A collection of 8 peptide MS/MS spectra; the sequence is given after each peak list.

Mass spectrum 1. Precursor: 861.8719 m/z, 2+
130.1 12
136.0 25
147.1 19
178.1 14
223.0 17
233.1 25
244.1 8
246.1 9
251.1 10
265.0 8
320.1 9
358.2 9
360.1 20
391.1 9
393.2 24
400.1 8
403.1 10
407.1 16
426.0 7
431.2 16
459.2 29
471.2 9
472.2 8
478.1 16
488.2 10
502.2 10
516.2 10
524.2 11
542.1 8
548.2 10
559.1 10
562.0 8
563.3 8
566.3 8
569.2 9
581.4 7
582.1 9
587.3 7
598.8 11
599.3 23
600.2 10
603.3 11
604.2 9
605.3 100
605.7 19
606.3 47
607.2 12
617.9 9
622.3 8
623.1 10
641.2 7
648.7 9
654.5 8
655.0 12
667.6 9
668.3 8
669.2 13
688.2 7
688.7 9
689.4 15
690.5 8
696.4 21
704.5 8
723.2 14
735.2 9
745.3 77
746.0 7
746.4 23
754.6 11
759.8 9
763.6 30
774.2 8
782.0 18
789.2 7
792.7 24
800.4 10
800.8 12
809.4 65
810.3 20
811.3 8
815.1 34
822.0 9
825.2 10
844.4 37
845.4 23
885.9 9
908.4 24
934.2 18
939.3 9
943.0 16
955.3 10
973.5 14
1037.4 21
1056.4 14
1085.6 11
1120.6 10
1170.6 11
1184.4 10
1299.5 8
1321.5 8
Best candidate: YSSSNM[Oxidation]EVGM[Oxidation]PDFVK
Assignment confidence: confident, 99%
Competing matches: none close
Peak assignments: 147.1 is y(1) | 223.0 is a(2) | 233.1 is b(2)-H2O | 246.1 is y(2) | 251.1 is b(2) | 320.1 is b(3)-H2O | 393.2 is y(3) | 407.1 is b(4)-H2O | 587.3 is y(5)-H2O | 605.3 is y(5) | 668.3 is b(6)-H2O | 669.2 is b(6)-NH3 | 809.4 is y(7) | 810.3 is y(7) iso1 | 815.1 is b(7) | 908.4 is y(8) | 1037.4 is y(9) | 1184.4 is y(10)

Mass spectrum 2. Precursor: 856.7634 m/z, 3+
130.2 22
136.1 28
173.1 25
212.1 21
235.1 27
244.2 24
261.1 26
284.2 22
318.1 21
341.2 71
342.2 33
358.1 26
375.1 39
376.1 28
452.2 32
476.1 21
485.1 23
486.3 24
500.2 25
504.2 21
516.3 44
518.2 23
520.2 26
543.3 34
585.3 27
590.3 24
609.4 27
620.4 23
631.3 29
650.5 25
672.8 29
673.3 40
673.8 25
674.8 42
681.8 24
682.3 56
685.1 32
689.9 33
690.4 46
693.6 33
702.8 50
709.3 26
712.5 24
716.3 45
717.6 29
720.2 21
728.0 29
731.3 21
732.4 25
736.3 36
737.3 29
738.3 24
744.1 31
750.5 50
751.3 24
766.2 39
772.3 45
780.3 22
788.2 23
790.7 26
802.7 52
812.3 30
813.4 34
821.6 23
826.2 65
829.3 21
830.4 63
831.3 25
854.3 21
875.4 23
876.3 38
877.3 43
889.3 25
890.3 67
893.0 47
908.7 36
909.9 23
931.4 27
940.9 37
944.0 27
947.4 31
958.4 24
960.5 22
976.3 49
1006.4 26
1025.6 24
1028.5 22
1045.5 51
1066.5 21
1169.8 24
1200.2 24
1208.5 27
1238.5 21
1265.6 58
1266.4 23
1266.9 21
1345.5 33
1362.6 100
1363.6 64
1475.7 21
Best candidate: TVIGM[Oxidation]PYDTLVPGYNTNTVNNLR
Assignment confidence: confident, 99%
Competing matches: none close
Peak assignments: 136.1 is imm. Y | 173.1 is a(2) | 500.2 is b(5)-H2O | 516.3 is y(4) | 518.2 is b(5) | 682.3 is y(12)²⁺ | 716.3 is y(6) | 731.3 is y(13)²⁺ | 830.4 is y(7) | 831.3 is y(7) iso1 | 875.4 is b(8)-H2O | 931.4 is y(8) | 1028.5 is y(9)-NH3 | 1045.5 is y(9) | 1208.5 is y(10) | 1265.6 is y(11) | 1266.4 is y(11) iso1 | 1362.6 is y(12) | 1363.6 is y(12) iso1

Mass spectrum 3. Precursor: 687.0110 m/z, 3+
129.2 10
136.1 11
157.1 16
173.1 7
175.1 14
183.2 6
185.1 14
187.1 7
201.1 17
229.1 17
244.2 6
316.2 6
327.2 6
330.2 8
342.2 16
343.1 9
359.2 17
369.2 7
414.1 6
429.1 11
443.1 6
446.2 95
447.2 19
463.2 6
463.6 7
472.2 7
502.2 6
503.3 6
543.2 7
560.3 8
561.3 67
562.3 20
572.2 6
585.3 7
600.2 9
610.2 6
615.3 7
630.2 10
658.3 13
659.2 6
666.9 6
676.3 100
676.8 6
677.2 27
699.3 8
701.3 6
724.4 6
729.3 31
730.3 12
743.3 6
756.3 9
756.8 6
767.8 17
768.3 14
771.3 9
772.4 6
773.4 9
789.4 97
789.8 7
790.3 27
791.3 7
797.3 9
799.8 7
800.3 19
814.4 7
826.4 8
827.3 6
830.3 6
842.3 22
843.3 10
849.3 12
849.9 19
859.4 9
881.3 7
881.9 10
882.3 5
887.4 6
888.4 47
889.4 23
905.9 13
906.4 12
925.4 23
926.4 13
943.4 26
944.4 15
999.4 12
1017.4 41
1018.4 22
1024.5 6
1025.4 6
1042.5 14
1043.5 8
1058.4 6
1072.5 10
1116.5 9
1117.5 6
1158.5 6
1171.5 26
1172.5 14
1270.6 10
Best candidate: VKGEGEEITVEVLDDSPSR
Assignment confidence: confident, 99%
Competing matches: none close
Peak assignments: 157.1 is y(1)-H2O | 175.1 is y(1) | 244.2 is y(2)-H2O | 342.2 is y(3)-NH3 | 359.2 is y(3) | 414.1 is b(4) | 429.1 is y(4)-NH3 | 446.2 is y(4) | 447.2 is y(4) iso1 | 463.2 is b(9)-H2O²⁺ | 472.2 is b(9)²⁺ | 543.2 is y(5)-H2O | 561.3 is y(5) | 562.3 is y(5) iso1 | 572.2 is a(6) | 600.2 is b(6) | 658.3 is y(6)-H2O | 676.3 is y(6) | 701.3 is a(7) | 729.3 is b(7) | 771.3 is y(7)-H2O | 789.4 is y(7) | 842.3 is b(8) | 843.3 is b(8) iso1 | 888.4 is y(8) | 889.4 is y(8) iso1 | 925.4 is b(9)-H2O | 926.4 is b(9)-H2O iso1 | 943.4 is b(9) | 944.4 is b(9) iso1 | 999.4 is y(9)-H2O | 1017.4 is y(9) | 1018.4 is y(9) iso1 | 1024.5 is b(10)-H2O | 1025.4 is b(10)-NH3 | 1042.5 is b(10) | 1043.5 is b(10) iso1 | 1116.5 is y(10) | 1117.5 is y(10) iso1 | 1171.5 is b(11) | 1172.5 is b(11) iso1 | 1270.6 is b(12)

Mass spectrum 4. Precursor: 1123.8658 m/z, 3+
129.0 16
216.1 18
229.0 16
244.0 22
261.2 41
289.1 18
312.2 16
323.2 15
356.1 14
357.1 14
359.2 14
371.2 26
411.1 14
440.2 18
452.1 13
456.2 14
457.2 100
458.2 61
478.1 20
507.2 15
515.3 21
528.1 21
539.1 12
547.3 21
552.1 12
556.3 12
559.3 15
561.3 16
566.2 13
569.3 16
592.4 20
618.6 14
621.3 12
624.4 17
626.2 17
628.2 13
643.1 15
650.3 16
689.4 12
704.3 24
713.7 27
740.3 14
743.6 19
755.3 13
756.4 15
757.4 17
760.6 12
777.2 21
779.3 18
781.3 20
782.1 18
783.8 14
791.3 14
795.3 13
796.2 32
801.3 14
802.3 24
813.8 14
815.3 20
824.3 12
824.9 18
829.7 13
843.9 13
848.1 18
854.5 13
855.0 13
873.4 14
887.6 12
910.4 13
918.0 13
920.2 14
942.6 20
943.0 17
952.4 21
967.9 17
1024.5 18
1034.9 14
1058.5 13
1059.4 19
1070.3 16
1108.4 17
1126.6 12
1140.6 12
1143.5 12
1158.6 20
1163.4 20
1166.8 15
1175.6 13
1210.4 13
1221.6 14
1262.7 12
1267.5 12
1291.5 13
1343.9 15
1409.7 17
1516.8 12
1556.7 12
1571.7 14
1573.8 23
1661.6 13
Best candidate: LDSTNEDDSPMVTEEDIAHIVASWTGVPVNK
Assignment confidence: probable, 90%
Competing matches: none close
Peak assignments: 261.2 is y(2) | 440.2 is y(4)-NH3 | 457.2 is y(4) | 556.3 is y(5) | 757.4 is b(7)-H2O | 796.2 is y(15)²⁺ | 854.5 is y(16)²⁺ | 873.4 is b(8)-NH3 | 1058.5 is y(10) | 1571.7 is y(29)²⁺

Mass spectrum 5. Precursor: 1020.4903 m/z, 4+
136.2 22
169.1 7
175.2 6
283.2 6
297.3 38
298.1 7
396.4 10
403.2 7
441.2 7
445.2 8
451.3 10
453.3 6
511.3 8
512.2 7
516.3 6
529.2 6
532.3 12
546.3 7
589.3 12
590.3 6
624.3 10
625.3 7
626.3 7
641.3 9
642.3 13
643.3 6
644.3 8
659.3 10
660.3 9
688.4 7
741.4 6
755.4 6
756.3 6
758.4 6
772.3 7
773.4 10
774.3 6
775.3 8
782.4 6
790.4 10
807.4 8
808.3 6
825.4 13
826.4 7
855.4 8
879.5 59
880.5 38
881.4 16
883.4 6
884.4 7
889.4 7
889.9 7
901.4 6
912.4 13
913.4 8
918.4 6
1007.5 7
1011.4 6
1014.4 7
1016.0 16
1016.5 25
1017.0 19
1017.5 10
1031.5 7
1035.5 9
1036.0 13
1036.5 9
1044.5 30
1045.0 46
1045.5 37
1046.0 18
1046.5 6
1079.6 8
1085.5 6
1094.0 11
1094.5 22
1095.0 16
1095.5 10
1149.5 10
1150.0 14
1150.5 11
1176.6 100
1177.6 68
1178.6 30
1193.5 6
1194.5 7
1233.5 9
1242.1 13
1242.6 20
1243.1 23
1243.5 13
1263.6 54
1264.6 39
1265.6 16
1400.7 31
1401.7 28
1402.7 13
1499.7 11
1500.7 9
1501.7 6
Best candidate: SNNETLMQLTDADYPAQVGPGVYDVHSPSIPTTEYLR
Assignment confidence: confident, 99%
Competing matches: none close
Peak assignments: 136.2 is imm. Y | 175.2 is y(1) | 445.2 is b(4) | 451.3 is y(3) | 529.2 is b(5)-NH3 | 546.3 is b(5) | 641.3 is b(6)-H2O | 642.3 is b(6)-NH3 | 643.3 is b(6)-NH3 iso1 | 659.3 is b(6) | 773.4 is b(7)-NH3 | 774.3 is b(7)-NH3 iso1 | 782.4 is y(6) | 790.4 is b(7) | 879.5 is y(7) | 880.5 is y(7) iso1 | 889.4 is y(15)²⁺ | 901.4 is b(8)-NH3 | 918.4 is b(8) | 1014.4 is b(9)-NH3 | 1017.0 is y(28)³⁺ | 1031.5 is b(9) | 1035.5 is y(19)-H2O²⁺ | 1045.0 is y(19)²⁺ | 1079.6 is y(9) | 1094.5 is y(20)²⁺ | 1176.6 is y(10) | 1177.6 is y(10) iso1 | 1193.5 is y(22)²⁺ | 1242.6 is y(23)²⁺ | 1263.6 is y(11) | 1264.6 is y(11) iso1 | 1400.7 is y(12) | 1401.7 is y(12) iso1 | 1499.7 is y(13)

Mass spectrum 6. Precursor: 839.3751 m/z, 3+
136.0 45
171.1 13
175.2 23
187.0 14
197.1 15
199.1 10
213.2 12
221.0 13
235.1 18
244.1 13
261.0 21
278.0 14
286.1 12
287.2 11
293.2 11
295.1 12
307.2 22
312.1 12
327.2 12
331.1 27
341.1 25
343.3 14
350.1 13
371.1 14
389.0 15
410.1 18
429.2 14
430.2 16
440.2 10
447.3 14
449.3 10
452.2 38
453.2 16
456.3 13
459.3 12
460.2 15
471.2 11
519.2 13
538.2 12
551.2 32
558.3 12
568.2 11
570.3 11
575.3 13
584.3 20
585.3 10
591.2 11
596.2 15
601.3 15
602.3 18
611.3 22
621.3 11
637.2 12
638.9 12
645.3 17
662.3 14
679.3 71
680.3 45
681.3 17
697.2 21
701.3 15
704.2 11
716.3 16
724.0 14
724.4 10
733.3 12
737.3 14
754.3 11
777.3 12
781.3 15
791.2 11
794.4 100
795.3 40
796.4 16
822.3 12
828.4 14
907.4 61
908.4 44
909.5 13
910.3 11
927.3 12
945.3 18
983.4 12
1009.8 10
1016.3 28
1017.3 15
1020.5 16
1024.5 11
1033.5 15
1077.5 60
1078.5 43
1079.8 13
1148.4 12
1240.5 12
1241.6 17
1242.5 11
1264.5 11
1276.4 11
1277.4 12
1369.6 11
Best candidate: DFFM[Oxidation]SATEAMEYGIIDQVYNR
Assignment confidence: probable, 95%
Competing matches: DFFMSATEAM[Oxidation]EYGIIDQVYNR (unlikely, 5%)
Peak assignments (top candidate): 136.0 is imm. Y | 175.2 is y(1) | 235.1 is a(2) | 410.1 is b(3) | 452.2 is y(3) | 453.2 is y(3) iso1 | 551.2 is y(4) | 621.3 is y(10)²⁺ | 638.9 is b(11)²⁺ | 662.3 is y(5)-NH3 | 679.3 is y(5) | 697.2 is b(6)-H2O | 777.3 is y(6)-NH3 or y(13)-H2O²⁺ | 794.4 is y(6) | 795.3 is y(6) iso1 | 907.4 is y(7) | 908.4 is y(7) iso1 | 927.3 is b(8)-H2O | 945.3 is b(8) | 983.4 is b(17)²⁺ | 1016.3 is b(9) | 1017.3 is b(9) iso1 | 1020.5 is y(8) | 1077.5 is y(9) | 1078.5 is y(9) iso1 | 1240.5 is y(10) | 1276.4 is b(11) | 1369.6 is y(11)

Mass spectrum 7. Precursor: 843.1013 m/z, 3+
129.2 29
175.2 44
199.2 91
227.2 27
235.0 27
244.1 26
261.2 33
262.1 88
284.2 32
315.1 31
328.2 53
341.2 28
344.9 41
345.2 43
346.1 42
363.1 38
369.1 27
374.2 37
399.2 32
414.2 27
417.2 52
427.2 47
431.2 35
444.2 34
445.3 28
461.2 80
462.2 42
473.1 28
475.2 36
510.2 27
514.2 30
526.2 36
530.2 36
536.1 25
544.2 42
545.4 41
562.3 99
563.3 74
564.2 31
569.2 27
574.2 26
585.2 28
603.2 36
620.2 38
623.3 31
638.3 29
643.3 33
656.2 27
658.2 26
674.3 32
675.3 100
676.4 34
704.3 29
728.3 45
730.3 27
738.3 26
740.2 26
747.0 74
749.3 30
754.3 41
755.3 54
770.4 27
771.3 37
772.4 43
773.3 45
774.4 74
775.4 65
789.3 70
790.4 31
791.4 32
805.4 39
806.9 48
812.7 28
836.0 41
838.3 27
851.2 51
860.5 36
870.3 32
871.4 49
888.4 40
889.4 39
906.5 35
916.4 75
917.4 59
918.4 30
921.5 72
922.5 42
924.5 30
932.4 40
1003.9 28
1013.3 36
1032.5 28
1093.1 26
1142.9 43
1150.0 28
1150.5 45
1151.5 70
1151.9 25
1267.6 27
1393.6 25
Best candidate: FNTVVNNVVFNDDQFVITSLNK
Assignment confidence: confident, 99%
Competing matches: none close
Peak assignments: 244.1 is y(2)-NH3 or b(2)-H2O | 261.2 is y(2) | 262.1 is b(2) | 363.1 is b(3) | 374.2 is y(3) | 444.2 is b(4)-H2O or y(4)-NH3 | 461.2 is y(4) | 562.3 is y(5) | 658.2 is b(6)-NH3 or y(6)-NH3 | 675.3 is y(6) or b(6) | 740.2 is b(13)²⁺ | 774.4 is y(7) | 789.3 is b(7) | 790.4 is b(7) iso1 | 888.4 is b(8) | 921.5 is y(8) | 922.5 is y(8) iso1 | 1032.5 is y(9)-NH3 | 1393.6 is y(12)

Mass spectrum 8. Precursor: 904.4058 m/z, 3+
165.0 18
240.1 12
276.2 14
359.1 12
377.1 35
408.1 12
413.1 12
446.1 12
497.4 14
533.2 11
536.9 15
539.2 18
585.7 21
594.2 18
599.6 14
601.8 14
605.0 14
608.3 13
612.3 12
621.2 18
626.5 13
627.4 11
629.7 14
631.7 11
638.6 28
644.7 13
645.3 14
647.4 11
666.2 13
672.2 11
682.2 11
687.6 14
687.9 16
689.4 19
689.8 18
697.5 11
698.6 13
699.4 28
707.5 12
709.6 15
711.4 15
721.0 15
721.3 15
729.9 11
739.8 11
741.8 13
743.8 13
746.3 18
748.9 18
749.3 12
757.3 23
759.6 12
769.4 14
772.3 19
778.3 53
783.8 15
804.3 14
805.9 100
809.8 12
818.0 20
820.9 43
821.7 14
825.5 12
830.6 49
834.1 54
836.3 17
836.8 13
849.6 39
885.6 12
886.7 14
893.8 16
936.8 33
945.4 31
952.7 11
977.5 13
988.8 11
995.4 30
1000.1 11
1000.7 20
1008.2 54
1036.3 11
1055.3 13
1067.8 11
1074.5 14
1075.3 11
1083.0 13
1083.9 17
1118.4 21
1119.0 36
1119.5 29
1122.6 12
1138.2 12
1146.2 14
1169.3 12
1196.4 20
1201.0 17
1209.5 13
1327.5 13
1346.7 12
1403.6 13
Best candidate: M[Oxidation]QTVGYSEQHSTSHTQFNQVEEK
Assignment confidence: probable, 90%
Competing matches: none close
Peak assignments: 276.2 is y(2) or b(2) | 359.1 is b(3)-H2O | 377.1 is b(3) | 533.2 is b(5) | 746.3 is y(6) | 836.3 is y(14)²⁺ | 1008.2 is y(17)²⁺ | 1119.0 is y(19)²⁺ | 1122.6 is y(9) | 1346.7 is y(11)

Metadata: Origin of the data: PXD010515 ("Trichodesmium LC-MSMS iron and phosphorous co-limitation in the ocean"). Species of origin: Trichodesmium erythraeum IMS101. The sample: strain: IMS101. Peptides were generated by digestion with trypsin. Instrument of acquisition: Orbitrap Fusion. Expect fragment mass errors of up to 0.5 m/z.